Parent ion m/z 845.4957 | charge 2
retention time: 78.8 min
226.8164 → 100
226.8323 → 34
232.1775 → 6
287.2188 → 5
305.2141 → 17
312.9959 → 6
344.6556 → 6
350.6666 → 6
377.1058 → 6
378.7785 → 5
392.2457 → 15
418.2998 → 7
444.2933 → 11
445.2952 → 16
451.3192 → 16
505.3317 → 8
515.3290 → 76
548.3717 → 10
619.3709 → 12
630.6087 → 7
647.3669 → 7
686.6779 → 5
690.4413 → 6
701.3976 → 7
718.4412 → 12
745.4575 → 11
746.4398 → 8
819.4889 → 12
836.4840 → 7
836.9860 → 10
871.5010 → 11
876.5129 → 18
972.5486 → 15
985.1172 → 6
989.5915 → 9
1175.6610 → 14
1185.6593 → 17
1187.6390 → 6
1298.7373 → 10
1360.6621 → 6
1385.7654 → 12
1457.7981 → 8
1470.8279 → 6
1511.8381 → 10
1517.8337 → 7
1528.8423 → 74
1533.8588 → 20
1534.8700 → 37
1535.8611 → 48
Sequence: [TMTpro]-SLNVTGIADLNIR (99%)
Calculated monoisotopic mass: 1688.9746 Da; Mass error: +1.3 ppm; Matched intensity: 36%; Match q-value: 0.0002; Protein match: Outer membrane protein beta-barrel domain-containing protein (Bd2526, Q6MK84); Location: 169-181
Peak annotations: 305.2141 tag ion; 392.2457 b1; 505.3317 b2; 515.3290 y4; 619.3709 b3; 701.3976 y6; 718.4412 b4; 819.4889 b5; 836.4840 prec-18^2; 836.9860 prec-17^2; 871.5010 y8; 876.5129 b6; 972.5486 y9; 989.5915 b7; 1175.6610 b9; 1185.6593 y11; 1298.7373 y12; 1385.7654 b11-17

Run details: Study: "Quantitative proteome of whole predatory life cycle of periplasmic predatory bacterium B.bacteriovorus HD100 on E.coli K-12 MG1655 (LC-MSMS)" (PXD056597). Derived from Bdellovibrio bacteriovorus HD100. Sample details: strain: HD100 and K-12 MG1655; material: cell pellet; genotype: wild type; medium: Ca/HEPES buffer. Digested with trypsin. The experiment used Orbitrap Fusion Lumos as its mass spectrometer.